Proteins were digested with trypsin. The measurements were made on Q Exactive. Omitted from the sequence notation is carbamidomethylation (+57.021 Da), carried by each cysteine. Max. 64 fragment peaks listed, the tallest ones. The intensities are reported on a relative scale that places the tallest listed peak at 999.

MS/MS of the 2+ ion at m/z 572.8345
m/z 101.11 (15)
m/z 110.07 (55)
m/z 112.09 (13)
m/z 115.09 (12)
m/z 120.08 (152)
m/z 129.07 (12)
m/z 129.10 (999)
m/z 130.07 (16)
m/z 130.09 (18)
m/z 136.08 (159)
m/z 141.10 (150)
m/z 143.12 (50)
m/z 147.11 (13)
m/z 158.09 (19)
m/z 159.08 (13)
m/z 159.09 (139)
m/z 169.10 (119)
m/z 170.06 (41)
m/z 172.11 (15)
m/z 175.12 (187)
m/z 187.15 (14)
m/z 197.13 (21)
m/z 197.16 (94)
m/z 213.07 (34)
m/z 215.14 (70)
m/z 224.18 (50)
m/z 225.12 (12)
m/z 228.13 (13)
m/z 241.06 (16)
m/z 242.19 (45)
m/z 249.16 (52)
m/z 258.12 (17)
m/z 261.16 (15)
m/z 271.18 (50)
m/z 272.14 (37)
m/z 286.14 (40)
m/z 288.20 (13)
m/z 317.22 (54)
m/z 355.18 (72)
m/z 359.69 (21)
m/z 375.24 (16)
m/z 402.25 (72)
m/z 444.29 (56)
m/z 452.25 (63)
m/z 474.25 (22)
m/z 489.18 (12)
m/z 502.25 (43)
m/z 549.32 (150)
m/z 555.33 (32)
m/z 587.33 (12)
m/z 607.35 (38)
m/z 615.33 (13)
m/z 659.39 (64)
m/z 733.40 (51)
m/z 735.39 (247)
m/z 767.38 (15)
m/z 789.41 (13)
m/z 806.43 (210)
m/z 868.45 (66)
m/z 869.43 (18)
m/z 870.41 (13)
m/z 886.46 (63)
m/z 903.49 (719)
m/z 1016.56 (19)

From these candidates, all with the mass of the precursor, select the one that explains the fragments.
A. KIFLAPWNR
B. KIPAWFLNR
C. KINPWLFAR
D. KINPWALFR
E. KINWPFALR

Answer: B
Matching the b and y ions to the spectrum gives 5 for A, 9 for B, 5 for C, 5 for D and 6 for E.

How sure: 0.99
Explained peaks: 101.11 a1 | 112.09 imm. R-17 | 120.08 imm. F | 141.10 internal-PA-28 | 158.09 y1-17 | 159.09 imm. W | 169.10 internal-PA | 175.12 y1 | 197.13 b4-17^2 | 224.18 b2-18 | 228.13 internal-LN | 242.19 b2 | 258.12 internal-AW | 261.16 internal-FL | 272.14 y2-17 | 355.18 internal-PAW | 359.69 y5-17^2 | 402.25 y3 | 452.25 y7^2 | 502.25 internal-PAWF | 549.32 y4 | 615.33 internal-PAWFL | 735.39 y5 | 789.41 y6-17 | 806.43 y6 | 886.46 y7-17 | 903.49 y7 | 1016.56 y8